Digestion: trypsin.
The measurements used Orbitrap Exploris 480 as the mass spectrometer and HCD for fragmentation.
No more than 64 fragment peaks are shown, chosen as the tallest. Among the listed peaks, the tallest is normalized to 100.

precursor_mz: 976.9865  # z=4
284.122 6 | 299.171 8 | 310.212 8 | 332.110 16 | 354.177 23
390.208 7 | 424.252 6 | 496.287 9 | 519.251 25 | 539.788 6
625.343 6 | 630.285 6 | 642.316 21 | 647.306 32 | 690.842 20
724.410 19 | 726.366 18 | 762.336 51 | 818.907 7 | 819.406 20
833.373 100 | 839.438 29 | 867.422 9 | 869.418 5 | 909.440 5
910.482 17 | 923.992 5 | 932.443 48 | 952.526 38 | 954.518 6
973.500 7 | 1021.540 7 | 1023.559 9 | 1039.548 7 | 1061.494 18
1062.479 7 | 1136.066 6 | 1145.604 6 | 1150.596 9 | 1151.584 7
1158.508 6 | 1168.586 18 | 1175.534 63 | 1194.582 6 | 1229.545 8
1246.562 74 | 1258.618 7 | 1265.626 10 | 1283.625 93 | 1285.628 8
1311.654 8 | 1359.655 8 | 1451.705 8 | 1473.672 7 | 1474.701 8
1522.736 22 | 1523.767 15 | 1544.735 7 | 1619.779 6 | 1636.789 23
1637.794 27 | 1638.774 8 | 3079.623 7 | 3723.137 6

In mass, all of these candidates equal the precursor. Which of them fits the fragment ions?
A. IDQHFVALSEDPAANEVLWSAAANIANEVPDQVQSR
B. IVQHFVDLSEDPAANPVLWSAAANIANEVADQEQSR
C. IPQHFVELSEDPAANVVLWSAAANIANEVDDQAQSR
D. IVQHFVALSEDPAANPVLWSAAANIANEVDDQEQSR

Answer: B

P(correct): 99%
Annotated peaks: 284.122: int. DPA, 299.171: int. ANI, 310.212: int. PVL, 332.110: int. SED, 354.177: int. PAAN, 390.208: y3, 424.252: int. NPVL, 496.287: int. PVLW, 519.251: y4, 625.343: b5, 630.285: y5-NH3, 642.316: b11++, 647.306: y5, 690.842: b12++, 724.410: b6, 726.366: b13++, 762.336: y6, 818.907: b15++, 833.373: y7, 839.438: b7, 867.422: b16++, 932.443: y8, 952.526: b8, 973.500: b18++, 1021.540: b9-H2O, 1039.548: b9, 1061.494: y9, 1150.596: b10-H2O, 1151.584: b10-NH3, 1158.508: y10-NH3, 1168.586: b10, 1175.534: y10, 1229.545: y11-NH3, 1246.562: y11, 1265.626: b11-H2O, 1283.625: b11, 1311.654: y25++, 1359.655: y12, 1451.705: b13, 1473.672: y13, 1522.736: b14, 1544.735: y14, 1619.779: b15-NH3, 1636.789: b15, 1637.794: b15 13C